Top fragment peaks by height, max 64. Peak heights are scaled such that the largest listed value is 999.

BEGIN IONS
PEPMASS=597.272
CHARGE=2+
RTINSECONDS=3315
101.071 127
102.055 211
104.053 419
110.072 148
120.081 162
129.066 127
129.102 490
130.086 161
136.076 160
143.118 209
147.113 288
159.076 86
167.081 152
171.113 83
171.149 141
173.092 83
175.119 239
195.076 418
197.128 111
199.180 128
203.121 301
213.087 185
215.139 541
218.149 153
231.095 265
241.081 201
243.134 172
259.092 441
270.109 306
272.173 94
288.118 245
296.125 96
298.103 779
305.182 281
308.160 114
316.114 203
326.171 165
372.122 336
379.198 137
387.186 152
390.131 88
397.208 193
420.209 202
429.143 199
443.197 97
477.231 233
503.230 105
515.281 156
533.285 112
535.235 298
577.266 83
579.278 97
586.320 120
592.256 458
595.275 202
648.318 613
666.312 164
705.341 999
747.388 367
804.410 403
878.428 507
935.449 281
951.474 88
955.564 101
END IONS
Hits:
* EEMVLDD[+57.0215]SAK 0.35
* EEMVLD[+57.0215]DSAK 0.35
* anything else 0.30
Measured neutral mass: 1192.529 Da
Assignments (top candidate): 102.06 a1; 104.05 immonium M; 129.10 y1-H2O; 130.09 y1-NH3; 147.11 y1; 218.15 y2; 231.10 a2; 241.08 b2-H2O; 259.09 b2; 288.12 y5-NH3^2+; 305.18 y3; 372.12 b3-H2O; 390.13 b3; 477.23 y4; 592.26 y5; 705.34 y6; 804.41 y7; 935.45 y8

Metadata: organism=Mus musculus. Sample conditions: genotype: wild type; material: skeletal muscle; extract: integral membrane fraction (carbonate-extracted); time: adult. Proteolysis was carried out with trypsin.